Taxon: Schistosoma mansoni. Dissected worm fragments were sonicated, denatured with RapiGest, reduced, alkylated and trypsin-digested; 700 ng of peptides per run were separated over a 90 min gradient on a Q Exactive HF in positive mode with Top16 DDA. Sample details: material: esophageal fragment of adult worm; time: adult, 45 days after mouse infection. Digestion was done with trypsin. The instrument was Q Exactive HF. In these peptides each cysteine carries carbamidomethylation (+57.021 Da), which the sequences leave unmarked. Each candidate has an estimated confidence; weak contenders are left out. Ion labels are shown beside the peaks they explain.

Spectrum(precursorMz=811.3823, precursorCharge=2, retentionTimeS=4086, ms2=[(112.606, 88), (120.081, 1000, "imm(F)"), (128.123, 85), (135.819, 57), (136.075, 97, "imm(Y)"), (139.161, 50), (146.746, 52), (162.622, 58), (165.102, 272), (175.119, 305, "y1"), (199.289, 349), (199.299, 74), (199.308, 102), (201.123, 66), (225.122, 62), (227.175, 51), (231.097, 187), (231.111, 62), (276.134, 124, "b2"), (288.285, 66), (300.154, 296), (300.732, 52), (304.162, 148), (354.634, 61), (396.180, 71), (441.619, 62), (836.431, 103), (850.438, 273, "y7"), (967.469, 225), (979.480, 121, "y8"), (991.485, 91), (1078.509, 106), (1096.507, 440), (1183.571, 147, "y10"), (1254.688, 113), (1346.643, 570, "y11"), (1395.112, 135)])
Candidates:
#1 FQYGFEYLGLNDR | 90%
PTMs: none; Chemical formula: C76H104N18O22; Mass error: -4.4 ppm; Explained intensity: 42%; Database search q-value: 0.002; Order not shown by the fragments: F1-Q2, G4-F5, Y7-D12